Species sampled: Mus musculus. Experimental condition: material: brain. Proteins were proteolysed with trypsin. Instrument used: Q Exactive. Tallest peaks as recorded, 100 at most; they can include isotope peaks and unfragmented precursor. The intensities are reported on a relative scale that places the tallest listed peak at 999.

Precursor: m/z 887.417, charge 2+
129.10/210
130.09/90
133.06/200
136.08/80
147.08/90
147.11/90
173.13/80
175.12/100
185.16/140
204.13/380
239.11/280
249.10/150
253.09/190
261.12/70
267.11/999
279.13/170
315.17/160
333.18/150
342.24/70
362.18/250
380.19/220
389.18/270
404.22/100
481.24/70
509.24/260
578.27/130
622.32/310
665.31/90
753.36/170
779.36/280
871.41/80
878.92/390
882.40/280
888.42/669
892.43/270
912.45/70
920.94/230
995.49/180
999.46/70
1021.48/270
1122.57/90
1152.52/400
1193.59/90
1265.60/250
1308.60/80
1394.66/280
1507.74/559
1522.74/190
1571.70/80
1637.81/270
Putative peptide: HELELMELNSSSAEGK (confidence 99%)
PTMs: none; Formula: C73H120N20O29S; Theoretical neutral mass: 1772.8251 Da; Bond coverage: 13 of 15; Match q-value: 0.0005; Stretches of unproven order: H1-E2
Peak assignments: 267.11 b2+, 1507.74 y14+, 1152.52 y11+, 204.13 y2+, 622.32 b5+, 239.11 a2+, 882.40 b7+, 1394.66 y13+, 892.43 y9+, 1021.48 y10+, 509.24 b4+, 362.18 b3-H2O+, 1265.60 y12+, 380.19 b3+, 129.10 y1-H2O+, 995.49 b8+, 753.36 b6+, 315.17 y3-H2O+, 249.10 b2-H2O+, 333.18 y3+, 578.27 y6+, 404.22 y4+, 130.09 y1-NH3+, 147.11 y1+, 665.31 y7+, 481.24 a4+